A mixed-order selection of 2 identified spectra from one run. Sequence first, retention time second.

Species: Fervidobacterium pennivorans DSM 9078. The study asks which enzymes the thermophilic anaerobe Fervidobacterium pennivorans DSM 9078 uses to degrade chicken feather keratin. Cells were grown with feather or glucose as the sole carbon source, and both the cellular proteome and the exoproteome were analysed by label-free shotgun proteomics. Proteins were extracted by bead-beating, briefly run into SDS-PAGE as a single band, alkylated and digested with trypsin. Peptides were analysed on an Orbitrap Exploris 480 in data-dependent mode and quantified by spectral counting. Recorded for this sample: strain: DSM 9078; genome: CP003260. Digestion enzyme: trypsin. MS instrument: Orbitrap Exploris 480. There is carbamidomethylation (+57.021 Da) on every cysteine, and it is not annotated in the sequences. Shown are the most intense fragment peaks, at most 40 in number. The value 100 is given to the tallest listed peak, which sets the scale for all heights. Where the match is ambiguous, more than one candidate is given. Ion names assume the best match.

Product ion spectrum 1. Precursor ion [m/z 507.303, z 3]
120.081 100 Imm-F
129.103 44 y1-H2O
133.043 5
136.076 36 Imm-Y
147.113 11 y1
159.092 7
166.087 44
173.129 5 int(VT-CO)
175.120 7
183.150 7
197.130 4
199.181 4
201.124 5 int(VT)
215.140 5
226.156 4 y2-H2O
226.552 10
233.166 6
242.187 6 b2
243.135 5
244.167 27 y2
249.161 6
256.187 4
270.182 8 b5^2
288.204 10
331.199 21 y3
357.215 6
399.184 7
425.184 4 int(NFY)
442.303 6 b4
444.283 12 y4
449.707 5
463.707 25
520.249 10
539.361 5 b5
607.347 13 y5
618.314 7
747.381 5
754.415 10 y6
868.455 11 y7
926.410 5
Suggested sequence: LKVTPINFYISPK - 0.99
Elution time: 68.4 minutes

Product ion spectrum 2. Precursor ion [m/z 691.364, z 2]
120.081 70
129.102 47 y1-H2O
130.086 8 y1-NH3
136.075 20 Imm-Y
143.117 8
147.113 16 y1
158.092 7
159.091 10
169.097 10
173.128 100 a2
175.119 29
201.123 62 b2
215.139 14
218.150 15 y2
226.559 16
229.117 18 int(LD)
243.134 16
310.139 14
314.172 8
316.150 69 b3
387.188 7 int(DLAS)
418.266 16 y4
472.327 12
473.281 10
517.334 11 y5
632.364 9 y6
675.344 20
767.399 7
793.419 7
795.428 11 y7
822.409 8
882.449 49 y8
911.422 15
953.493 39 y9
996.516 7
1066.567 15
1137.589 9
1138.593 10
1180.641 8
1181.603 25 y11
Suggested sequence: SLDLASYDVSIAK - 0.99
Elution time: 72.2 minutes